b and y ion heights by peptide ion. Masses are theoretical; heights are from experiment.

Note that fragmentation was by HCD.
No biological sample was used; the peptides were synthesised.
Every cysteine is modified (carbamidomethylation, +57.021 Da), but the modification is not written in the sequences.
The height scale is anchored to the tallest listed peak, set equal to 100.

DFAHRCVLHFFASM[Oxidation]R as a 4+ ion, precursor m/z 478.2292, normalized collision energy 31
175.119 22 y1
205.097 3 y3 2+
263.103 24 b2
314.150 7 y5 2+
322.154 1 y2
334.140 2 b3
379.519 15 b9 3+
387.684 8 y6 2+
394.169 6 b6 2+
409.186 32 y3
428.539 3 y10 3+
443.703 28 b7 2+
456.213 9 y7 2+
477.564 7 b11 3+
480.223 97 y4
480.573 10 y11 3+
500.245 29 b8 2+
501.243 11 b12 3+
512.755 5 y8 2+
526.259 39 y12 3+
549.938 87 y13 3+
562.289 3 y9 2+
568.775 100 b9 2+
598.961 10 y14 3+
627.292 63 y5
642.309 26 b10 2+
774.360 21 y6
886.399 6 b7
999.483 38 b8

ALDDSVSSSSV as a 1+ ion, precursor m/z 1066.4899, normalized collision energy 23
185.128 2 b2
292.150 1 y3
300.155 3 b3
379.182 2 y4
415.182 15 b4
466.214 30 y5
502.214 26 b5
565.283 32 y6
601.283 100 b6
652.315 25 y7
688.315 66 b7
767.342 8 y8
775.347 48 b8
862.379 55 b9
882.369 14 y9
949.411 36 b10

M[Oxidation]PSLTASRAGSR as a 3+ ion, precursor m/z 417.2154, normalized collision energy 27
175.119 3 y1
245.095 12 b2
273.659 1 y5 2+
317.175 14 y6 2+
319.172 2 y3
332.127 2 b3
352.694 45 y7 2+
390.210 50 y4
403.217 87 y8 2+
459.759 35 y9 2+
503.275 89 y10 2+
551.802 100 y11 2+

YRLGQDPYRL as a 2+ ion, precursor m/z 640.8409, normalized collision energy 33
288.203 2 y2
320.172 5 b2
490.277 1 b4
548.319 85 y4
575.294 4 b9 2+
618.336 3 b5
663.346 1 y5
733.363 100 b6
791.405 1 y6
830.416 2 b7
848.426 9 y7
961.510 9 y8
993.479 3 b8

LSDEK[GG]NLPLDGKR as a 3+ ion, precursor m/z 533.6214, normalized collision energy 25
175.119 4 y1
180.621 1 y3 2+
201.123 16 b2
316.150 3 b3
343.203 57 y6 2+
360.235 10 y3
399.745 7 y7 2+
401.190 5 b6 2+
445.193 3 b4
456.767 4 y8 2+
457.733 11 b7 2+
475.262 17 y4
506.259 4 b8 2+
562.801 1 b9 2+
577.836 10 y9 2+
588.346 15 y5
642.357 11 y10 2+
685.399 100 y6
687.331 3 b5
699.870 60 y11 2+
743.386 81 y12 2+
798.483 3 y7
801.374 22 b6
912.526 3 y8
914.458 19 b7

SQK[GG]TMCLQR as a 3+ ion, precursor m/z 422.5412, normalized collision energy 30
175.119 22 y1
208.634 2 y3 2+
216.098 22 b2
280.145 3 b4 2+
288.650 9 y4 2+
303.178 35 y2
345.666 2 b5 2+
354.170 5 y5 2+
416.262 59 y3
458.236 6 b3
525.763 8 y7 2+
576.292 100 y4
690.324 5 b5
707.333 30 y5
808.380 21 y6
850.355 2 b6

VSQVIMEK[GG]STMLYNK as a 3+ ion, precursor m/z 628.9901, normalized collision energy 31
147.113 37 y1
187.108 38 b2
261.156 67 y2
269.155 6 y4 2+
315.166 100 b3
414.235 28 b4
424.219 65 y3
527.319 11 b5
537.303 53 y4
549.784 20 y8 2+
614.306 18 y9 2+
658.359 6 b6
668.344 42 y5
679.826 54 y10 2+
736.368 34 y11 2+
769.391 45 y6
785.902 20 y12 2+
787.402 6 b7
856.423 95 y7
1098.561 33 y8
1227.604 30 y9
1358.644 36 y10
1471.728 12 y11

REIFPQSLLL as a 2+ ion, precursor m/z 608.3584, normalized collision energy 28
132.102 7 y1
245.186 37 y2
386.211 11 b6 2+
399.235 6 b3
429.727 22 b7 2+
486.269 7 b8 2+
542.811 6 b9 2+
546.303 25 b4
670.413 7 y6
771.415 10 b6
858.447 37 b7
971.531 100 b8
1084.615 8 b9

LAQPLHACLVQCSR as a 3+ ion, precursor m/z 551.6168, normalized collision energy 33
175.119 7 y1
185.128 31 b2
262.151 5 y2
275.624 1 y4 2+
313.187 7 b3
410.240 1 b4
422.182 15 y3
446.229 2 b8 2+
550.240 49 y4
552.305 2 b10 2+
565.763 77 y9 2+
622.305 11 y10 2+
649.309 27 y5
670.832 100 y11 2+
734.861 2 y12 2+
762.393 16 y6
770.380 24 y13 2+
891.451 3 b8
922.423 38 y7
993.460 54 y8
1004.535 2 b9
1130.519 18 y9
1243.603 6 y10
1340.656 7 y11

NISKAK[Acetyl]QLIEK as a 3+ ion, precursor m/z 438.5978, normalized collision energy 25
147.113 7 y1
228.134 4 b2
276.155 5 y2
389.239 5 y3
500.314 7 y8 2+
502.324 6 y4
543.830 100 y9 2+
600.372 8 y10 2+
630.382 3 y5
800.488 2 y6
871.525 10 y7

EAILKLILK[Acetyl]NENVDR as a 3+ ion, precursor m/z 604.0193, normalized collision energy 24
175.119 8 y1
201.087 20 b2
290.146 11 y2
314.171 8 b3
373.675 9 y6 2+
389.214 12 y3
427.255 1 b4
458.728 35 y7 2+
503.257 44 y4
515.270 38 y8 2+
532.858 3 b9 2+
571.812 6 y9 2+
628.354 5 y10 2+
632.300 37 y5
654.400 4 b11 2+
668.434 6 b6
692.401 45 y11 2+
746.343 100 y6
748.943 71 y12 2+
781.518 11 b7
805.485 54 y13 2+
841.004 9 y14 2+
894.602 24 b8
916.448 28 y7
1029.532 11 y8
1064.708 2 b9
1142.616 3 y9
1255.700 1 y10

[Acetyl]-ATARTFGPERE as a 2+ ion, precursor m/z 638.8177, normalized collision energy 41
148.060 13 y1
215.103 61 b2
286.140 13 b3
304.162 47 y2
442.241 32 b4
496.251 6 y8 2+
530.257 21 y4
531.770 8 y9 2+
543.289 24 b5
565.291 19 b10 2+
587.278 75 y5
690.357 14 b6
734.347 53 y6
747.378 100 b7
835.394 62 y7
973.474 43 b9
991.496 20 y8